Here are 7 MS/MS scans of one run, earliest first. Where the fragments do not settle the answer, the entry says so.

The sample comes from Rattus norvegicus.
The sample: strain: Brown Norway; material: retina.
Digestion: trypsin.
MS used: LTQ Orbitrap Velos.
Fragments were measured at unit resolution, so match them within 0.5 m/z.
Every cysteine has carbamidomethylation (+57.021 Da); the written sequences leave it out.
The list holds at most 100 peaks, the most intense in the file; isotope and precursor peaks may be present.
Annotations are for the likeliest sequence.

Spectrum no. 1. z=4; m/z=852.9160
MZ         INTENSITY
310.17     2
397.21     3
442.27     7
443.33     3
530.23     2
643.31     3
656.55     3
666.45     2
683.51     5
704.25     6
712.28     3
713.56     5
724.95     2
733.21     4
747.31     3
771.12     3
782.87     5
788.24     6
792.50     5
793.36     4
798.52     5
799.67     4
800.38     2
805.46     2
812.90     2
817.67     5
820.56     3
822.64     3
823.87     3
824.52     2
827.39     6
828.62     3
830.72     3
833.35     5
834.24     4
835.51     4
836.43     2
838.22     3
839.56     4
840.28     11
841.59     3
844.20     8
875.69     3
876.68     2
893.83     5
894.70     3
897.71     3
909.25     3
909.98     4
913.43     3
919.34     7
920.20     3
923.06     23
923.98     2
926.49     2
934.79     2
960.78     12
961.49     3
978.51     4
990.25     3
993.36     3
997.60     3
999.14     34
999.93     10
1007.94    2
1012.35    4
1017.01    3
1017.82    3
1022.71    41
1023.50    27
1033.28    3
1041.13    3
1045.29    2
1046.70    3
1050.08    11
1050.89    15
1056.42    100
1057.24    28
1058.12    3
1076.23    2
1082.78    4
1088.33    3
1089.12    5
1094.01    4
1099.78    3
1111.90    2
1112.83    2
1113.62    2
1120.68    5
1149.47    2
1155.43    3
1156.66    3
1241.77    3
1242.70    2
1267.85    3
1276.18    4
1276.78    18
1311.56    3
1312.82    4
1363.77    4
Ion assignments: y29+++ (1056.42), y28+++ (1022.71), y27+++ (999.14), y25+++ (923.06), y26+++ (960.78), b8-H2O (840.28), y4 (442.27), y7 (798.52), y6 (683.51), y9 (997.60), b6 (643.31), b5 (530.23), y8 (926.49)
Interpretation: NQTADLSKPGSAESWSWHN(deam)AKDAQDQIPVVK
Confidence in the match: 80%
Other contenders: n/a

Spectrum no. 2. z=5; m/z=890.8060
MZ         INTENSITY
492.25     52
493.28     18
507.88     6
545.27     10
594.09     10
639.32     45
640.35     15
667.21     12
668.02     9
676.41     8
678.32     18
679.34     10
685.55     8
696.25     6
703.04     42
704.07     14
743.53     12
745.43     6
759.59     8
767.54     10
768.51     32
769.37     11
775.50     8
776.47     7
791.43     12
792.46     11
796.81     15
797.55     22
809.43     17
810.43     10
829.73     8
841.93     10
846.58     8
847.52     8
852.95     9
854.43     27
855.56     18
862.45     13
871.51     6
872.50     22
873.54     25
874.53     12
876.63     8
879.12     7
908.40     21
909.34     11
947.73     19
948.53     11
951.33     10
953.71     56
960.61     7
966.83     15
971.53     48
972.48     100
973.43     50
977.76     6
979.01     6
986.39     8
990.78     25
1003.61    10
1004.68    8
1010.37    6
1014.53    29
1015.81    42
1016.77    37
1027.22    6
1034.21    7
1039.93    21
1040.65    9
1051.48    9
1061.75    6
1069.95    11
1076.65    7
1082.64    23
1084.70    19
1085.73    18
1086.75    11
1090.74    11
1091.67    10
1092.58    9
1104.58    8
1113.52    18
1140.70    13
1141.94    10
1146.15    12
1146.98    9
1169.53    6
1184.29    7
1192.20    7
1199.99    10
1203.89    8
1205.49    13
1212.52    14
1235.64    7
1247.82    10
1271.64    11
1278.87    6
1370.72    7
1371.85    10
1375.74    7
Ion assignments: y26+++ (972.48), y4 (492.25), y5 (639.32), y27+++ (1015.81), b13++ (703.04), b14++ (768.51), y8 (1014.53), y7 (854.43), b8 (908.40), y7 M+1 (855.56), y9 (1113.52), y4 M+1 (493.28), y5 M+1 (640.35), b23++ (1212.52), b11 (1205.49), b21++ (1140.70), b8 M+1 (909.34), y11 (1370.72), b7 (745.43), y23++ (1278.87), y15++ (871.51), y8++ (507.88)
Interpretation: KGELSDDYPSLQAMGWDGTEVGSFHVQSGAWVCSQFPGYR picked at isotope +1
Confidence in the match: 95%
Other contenders: n/a
Explained intensity: 35%

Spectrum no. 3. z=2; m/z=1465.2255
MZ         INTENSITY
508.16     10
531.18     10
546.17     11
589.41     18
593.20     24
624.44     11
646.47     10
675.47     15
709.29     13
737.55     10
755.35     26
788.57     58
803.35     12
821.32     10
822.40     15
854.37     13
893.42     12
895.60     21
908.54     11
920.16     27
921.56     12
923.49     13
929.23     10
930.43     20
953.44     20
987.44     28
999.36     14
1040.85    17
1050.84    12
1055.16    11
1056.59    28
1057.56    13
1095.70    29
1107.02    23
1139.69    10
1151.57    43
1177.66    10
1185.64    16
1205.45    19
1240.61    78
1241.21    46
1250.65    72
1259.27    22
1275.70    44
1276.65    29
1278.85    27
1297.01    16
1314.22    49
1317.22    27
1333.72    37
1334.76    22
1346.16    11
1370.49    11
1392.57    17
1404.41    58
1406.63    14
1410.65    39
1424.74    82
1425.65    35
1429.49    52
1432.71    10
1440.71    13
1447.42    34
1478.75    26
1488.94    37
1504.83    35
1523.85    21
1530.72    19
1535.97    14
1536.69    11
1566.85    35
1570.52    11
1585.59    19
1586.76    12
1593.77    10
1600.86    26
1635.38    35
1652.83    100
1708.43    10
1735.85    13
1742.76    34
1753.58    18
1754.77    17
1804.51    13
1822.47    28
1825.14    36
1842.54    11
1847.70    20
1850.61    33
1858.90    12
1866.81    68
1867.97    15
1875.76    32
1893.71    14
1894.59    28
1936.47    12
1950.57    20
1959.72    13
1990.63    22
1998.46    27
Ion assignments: y14 (1652.83), y12 (1424.74), y22++ (1240.61), y16 (1866.81), y7 (788.57), y23++ (1314.22), y10 (1151.57), y12 M+1 (1425.65), b14 (1504.83), b12 (1276.65), y13 (1523.85), y5 (589.41), y16 M+1 (1867.97), y15-H2O (1735.85), b7-H2O (803.35), b5 (546.17), b7 (821.32)
Interpretation: ETAFPFQPGSITEVCITFDQADLTIK picked at isotope +1
Confidence in the match: 99%
Other contenders: n/a
Explained intensity: 28%

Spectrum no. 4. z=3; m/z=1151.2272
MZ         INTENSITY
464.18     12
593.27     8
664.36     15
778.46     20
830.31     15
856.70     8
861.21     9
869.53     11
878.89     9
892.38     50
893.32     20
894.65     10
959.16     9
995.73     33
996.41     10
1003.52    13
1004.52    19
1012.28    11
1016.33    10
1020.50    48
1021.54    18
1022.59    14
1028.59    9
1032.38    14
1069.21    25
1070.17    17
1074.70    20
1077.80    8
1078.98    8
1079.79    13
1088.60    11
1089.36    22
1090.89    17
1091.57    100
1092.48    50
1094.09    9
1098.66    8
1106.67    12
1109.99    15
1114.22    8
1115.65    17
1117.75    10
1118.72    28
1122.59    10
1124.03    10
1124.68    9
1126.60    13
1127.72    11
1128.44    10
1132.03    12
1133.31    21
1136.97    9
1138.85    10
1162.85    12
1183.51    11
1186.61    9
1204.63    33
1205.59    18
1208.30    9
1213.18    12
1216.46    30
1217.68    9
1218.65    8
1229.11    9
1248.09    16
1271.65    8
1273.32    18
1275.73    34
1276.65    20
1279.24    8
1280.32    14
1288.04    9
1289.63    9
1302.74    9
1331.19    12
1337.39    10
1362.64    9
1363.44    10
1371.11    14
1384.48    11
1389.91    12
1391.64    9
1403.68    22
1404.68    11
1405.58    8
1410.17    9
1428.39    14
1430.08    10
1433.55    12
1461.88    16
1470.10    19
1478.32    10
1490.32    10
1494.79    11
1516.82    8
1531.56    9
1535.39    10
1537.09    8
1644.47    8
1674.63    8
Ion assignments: y10 (1091.57), y8 (892.38), y10 M+1 (1092.48), y9 (1020.50), y12 (1275.73), y11 (1204.63), b23++ or b12 (1216.46), y13 (1403.68), y8 M+1 (893.32), y12 M+1 (1276.65), y7 (778.46), y9 M+1 (1021.54), y11 M+1 (1205.59), b8 (830.31), y6 (664.36), b24++ (1280.32), b20-H2O++ or y30+++ (1079.79), b14 (1433.55), y4 (464.18), b20++ (1088.60), b9-H2O (869.53), y13 M+1 (1404.68), b25++ (1337.39), y27++ (1490.32), b21++ (1124.03), y11-H2O (1186.61), y5 (593.27), y14 (1516.82)
Interpretation: ITAADKTEGSLEGCLDCLLQALAQNNAETSEK picked at isotope +1
Confidence in the match: 85%
Other contenders: n/a
Explained intensity: 42%

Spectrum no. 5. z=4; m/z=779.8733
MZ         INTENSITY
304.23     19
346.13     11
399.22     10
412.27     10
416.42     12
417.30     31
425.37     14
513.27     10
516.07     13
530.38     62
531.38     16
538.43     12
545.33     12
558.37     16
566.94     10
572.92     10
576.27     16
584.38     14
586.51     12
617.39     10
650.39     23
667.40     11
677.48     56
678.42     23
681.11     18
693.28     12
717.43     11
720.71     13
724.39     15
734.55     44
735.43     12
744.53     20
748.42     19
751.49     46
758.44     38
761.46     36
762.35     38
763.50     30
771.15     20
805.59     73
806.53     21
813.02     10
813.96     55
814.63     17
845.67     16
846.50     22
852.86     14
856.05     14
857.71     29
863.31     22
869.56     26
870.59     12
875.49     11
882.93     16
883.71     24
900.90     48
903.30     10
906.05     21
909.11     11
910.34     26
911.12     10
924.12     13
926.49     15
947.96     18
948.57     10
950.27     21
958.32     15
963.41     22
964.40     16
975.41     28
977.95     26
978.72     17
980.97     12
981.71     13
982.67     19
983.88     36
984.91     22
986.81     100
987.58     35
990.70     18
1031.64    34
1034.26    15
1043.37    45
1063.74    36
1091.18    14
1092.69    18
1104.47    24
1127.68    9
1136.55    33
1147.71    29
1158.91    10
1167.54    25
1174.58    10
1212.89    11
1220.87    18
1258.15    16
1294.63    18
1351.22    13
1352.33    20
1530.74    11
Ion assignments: y16++ (986.81), y4 (530.38), y5 (677.48), b23+++ or b16-H2O++ (900.90), y17++ (1043.37), y18+++ (758.44), b17++ (983.88), b18++ (1063.74), b9 (1031.64), y18++ (1136.55), y3 (417.30), b16++ (910.34), y5 M+1 (678.42), y2 (304.23), b21++ (1220.87), y4 M+1 (531.38), b8 (845.67), b6 (717.43), b10++ (572.92), b10-NH3 or y18-H2O++ (1127.68)
Interpretation: SLKVECGAWIGYEHTSFCGQQ(deam)FILER
Confidence in the match: 15%
Other contenders: SLKVECGAWIGYEHTSFCGQ(deam)QFILER, probability 15%; SLKVECGAWIGYEHTSFCGQQFILER picked at isotope +1, probability 15%

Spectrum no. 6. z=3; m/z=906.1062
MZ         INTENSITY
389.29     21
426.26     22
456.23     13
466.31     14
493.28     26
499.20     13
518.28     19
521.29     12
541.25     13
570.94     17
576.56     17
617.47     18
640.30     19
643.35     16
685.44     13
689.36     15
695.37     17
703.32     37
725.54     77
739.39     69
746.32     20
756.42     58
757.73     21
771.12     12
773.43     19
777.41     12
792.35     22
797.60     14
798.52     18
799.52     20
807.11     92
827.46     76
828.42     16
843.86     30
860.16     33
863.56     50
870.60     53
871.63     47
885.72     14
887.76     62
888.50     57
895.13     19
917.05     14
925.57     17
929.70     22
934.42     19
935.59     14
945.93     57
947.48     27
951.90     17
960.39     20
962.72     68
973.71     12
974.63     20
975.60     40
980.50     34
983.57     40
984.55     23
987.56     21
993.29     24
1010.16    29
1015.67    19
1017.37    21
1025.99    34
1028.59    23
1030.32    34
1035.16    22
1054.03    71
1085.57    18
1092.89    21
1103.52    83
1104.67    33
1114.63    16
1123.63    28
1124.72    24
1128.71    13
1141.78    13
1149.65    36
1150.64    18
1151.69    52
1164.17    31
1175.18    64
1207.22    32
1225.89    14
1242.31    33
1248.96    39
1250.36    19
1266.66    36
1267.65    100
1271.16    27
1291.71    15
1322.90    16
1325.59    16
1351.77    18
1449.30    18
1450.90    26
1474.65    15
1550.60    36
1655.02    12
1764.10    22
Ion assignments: y13++ (807.11), b10 (1103.52), y12++ (725.54), b8 (827.46), y8 (962.72), b7 (756.42), b11 (1266.66), y16++ (980.50), y17++ (1030.32), b10 M+1 (1104.67), b20++ (1164.17), y3 (389.29), b9 (974.63), b6-NH3 (640.30), b10-H2O (1085.57), b8 M+1 (828.42), y6 (777.41)
Interpretation: VENGAWVAFEYPDFQGQQFILEK picked at isotope +1
Confidence in the match: 85%
Other contenders: n/a
Explained intensity: 25%

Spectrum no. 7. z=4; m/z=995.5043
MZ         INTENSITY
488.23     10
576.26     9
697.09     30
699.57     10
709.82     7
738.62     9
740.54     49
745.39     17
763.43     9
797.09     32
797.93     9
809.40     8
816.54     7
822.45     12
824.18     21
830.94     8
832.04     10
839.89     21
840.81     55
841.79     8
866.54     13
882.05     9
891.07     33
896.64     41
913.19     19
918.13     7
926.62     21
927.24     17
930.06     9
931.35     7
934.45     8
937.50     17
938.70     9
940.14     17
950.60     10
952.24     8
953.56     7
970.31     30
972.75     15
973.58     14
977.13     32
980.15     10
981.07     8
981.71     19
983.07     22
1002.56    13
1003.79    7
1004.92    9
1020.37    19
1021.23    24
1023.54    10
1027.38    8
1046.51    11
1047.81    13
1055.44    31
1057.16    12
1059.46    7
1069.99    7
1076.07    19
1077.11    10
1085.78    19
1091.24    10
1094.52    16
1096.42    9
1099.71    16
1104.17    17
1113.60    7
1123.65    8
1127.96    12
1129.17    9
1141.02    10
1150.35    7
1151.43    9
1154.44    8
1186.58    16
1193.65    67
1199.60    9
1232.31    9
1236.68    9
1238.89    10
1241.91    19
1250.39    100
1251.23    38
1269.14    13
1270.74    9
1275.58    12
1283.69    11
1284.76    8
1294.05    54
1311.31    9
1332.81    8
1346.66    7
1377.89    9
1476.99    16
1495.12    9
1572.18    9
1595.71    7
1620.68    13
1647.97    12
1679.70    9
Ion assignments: b22++ (1250.39), b14++ or y14++ (840.81), b23++ (1294.05), y12++ (740.54), y15++ (891.07), y17++ (977.13), y13++ (797.09), b16++ (970.31), y11++ (697.09), y16++ (926.62), y19++ or a9 (1094.52), b4-NH3 (488.23), b14 (1679.70), y25+++ (953.56)
Interpretation: LFDQ(deam)FFGEHLLESDLFSTATSLSPFYLRPPSFLR
Confidence in the match: 20%
Other contenders: LFDQFFGEHLLESDLFSTATSLSPFYLRPPSFLR picked at isotope +1, probability 15%